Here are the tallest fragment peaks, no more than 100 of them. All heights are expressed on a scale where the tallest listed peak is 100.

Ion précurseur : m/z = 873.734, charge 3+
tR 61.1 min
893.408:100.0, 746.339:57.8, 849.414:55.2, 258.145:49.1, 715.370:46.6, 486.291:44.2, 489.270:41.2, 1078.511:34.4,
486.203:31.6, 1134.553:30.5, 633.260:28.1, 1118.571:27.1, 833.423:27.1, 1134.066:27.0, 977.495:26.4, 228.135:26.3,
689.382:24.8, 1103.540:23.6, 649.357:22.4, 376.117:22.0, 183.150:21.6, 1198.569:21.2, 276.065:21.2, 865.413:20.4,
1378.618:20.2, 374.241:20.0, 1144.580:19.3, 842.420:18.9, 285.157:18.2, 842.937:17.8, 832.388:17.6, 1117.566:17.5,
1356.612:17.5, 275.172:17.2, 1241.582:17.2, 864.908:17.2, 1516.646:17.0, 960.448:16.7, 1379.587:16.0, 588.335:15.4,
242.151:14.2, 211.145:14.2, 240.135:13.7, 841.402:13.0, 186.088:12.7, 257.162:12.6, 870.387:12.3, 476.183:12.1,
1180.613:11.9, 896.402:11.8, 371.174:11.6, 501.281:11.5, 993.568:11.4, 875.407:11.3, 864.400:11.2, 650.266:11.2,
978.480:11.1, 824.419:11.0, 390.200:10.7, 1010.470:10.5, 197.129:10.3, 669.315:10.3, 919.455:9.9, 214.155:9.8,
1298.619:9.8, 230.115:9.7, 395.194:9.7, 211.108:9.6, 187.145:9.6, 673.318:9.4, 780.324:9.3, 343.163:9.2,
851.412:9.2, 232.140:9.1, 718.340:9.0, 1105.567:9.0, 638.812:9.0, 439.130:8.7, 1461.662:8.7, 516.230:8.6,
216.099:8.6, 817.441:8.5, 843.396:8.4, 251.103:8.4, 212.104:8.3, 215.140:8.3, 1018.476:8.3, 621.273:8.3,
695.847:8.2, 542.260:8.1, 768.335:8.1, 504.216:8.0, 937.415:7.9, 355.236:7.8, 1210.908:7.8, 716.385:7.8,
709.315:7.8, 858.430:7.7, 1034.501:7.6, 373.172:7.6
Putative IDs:
  KEDMEIFPLC(cam)DYTQC(cam)TVDVQK: secure
PTMs: carbamidomethylation on C10 and carbamidomethylation on C15
Chemical formula: C112H175N27O39S3
Bonds covered: 16 of 20
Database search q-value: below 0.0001
Neutral mass: 2618.180 Da
Residues the ladder does not order: K1-E2, P8-L9, T13-Q14, Q20-K21
Peak assignments: b2-H2O (240.135); y2-H2O (257.162); b2 (258.145); y2 (275.172); int DVQ (343.163); int PLC(cam) (371.174); b3 (373.172); y3 (374.241); int EDM (376.117); int EIF (390.200); int C(cam)DY (439.130); int C(cam)TVD (476.183); b4-H2O (486.203); y4 (489.270); b4 (504.216); y5 (588.335); b5 (633.260); y6 (689.382); a6 (718.340); b6 (746.339); y7-NH3 (832.388); y7 (849.414); a7 (865.413); b7 (893.408); y8-NH3 (960.448); y9 (1078.511); b9 (1103.540); y10 (1241.582); y11 (1356.612); y12 (1516.646)

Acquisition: Protein digestion was performed with trypsin. The peptide ions were fragmented by HCD.